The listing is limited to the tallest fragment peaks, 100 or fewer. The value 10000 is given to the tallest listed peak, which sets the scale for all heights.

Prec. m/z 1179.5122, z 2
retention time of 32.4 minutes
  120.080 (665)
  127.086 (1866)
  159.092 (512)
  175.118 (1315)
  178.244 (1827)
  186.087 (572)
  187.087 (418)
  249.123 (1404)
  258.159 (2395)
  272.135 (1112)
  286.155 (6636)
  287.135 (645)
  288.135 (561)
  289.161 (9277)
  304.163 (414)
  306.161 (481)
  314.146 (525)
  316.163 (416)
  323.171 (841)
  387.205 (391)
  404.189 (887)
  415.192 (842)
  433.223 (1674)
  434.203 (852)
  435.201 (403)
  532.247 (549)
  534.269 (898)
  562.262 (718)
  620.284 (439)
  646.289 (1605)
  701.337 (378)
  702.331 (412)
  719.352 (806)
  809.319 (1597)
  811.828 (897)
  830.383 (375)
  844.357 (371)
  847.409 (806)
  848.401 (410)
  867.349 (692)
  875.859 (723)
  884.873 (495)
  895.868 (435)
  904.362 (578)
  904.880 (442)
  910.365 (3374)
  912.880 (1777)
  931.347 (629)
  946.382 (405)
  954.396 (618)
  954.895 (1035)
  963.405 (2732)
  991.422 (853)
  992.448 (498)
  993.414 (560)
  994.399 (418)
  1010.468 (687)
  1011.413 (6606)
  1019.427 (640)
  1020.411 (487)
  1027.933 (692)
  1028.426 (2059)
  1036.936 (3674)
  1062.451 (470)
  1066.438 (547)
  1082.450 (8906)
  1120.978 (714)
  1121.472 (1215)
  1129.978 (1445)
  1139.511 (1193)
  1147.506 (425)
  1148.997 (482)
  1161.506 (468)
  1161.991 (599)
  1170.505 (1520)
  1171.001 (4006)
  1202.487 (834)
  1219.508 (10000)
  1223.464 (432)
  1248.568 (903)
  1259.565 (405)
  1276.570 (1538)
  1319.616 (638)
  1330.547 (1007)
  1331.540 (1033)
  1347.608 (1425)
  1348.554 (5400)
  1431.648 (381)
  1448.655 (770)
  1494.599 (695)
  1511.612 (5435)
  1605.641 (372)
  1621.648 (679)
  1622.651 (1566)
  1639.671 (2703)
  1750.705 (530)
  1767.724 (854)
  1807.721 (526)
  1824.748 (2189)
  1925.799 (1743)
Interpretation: VWFTGQQYEHATTM(diox)NQDNR [90%]
Matched intensity: 86% | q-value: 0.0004 | Order not fixed by the main ion series: none
Peak annotations: {"175.12": "y1+", "289.16": "y2+", "404.19": "y3+", "532.25": "y4+", "646.29": "y5+", "809.32": "y6+", "910.37": "y7+", "1011.41": "y8+", "1082.45": "y9+", "1219.51": "y10+", "1348.55": "y11+", "1511.61": "y12+", "1639.67": "y13+", "1767.72": "y14+", "1824.75": "y15+", "912.88": "y15++", "1925.80": "y16+", "963.41": "y16++", "1036.94": "y17++", "1129.98": "y18++", "286.16": "b2+", "433.22": "b3+", "534.27": "b4+", "719.35": "b6+", "847.41": "b7+", "1010.47": "b8+", "1139.51": "b9+", "1276.57": "b10+", "1347.61": "b11+", "1448.66": "b12+", "272.14": "y2-NH3+", "1202.49": "y10-NH3+", "1330.55": "y11-H2O+", "1494.60": "y12-NH3+", "1621.65": "y13-H2O+", "1622.65": "y13-NH3+", "811.83": "y13-NH3++", "1750.71": "y14-NH3+", "875.86": "y14-NH3++", "1807.72": "y15-NH3+", "904.36": "y15-NH3++", "954.40": "y16-H2O++", "954.90": "y16-NH3++", "1027.93": "y17-H2O++", "1028.43": "y17-NH3++", "1120.98": "y18-H2O++", "1121.47": "y18-NH3++", "701.34": "b6-H2O+", "830.38": "b7-NH3+", "904.88": "b15-H2O++", "258.16": "a2+", "1248.57": "a10+", "1319.62": "a11+", "1170.51": "prec-H2O++", "1171.00": "prec-NH3++", "186.09": "int(GQ)", "249.12": "int(FT)", "287.14": "int(TGQ)", "314.15": "int(GQQ)", "415.19": "int(TGQQ)", "434.20": "int(FTGQ)", "435.20": "int(WFT)", "120.08": "imm(F)", "159.09": "imm(W)", "1331.54": "y11-H2O+ 13C"}

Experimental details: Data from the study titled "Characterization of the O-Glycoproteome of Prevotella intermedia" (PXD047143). Material from Prevotella intermedia ATCC 25611 = DSM 20706 was analysed. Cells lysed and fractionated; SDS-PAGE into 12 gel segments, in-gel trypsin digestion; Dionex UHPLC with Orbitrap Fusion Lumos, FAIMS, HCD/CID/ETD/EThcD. Conditions of this sample: strain: ATCC 25611. The digesting enzyme was trypsin. The mass spectrometer used for acquisition was Orbitrap Fusion Lumos.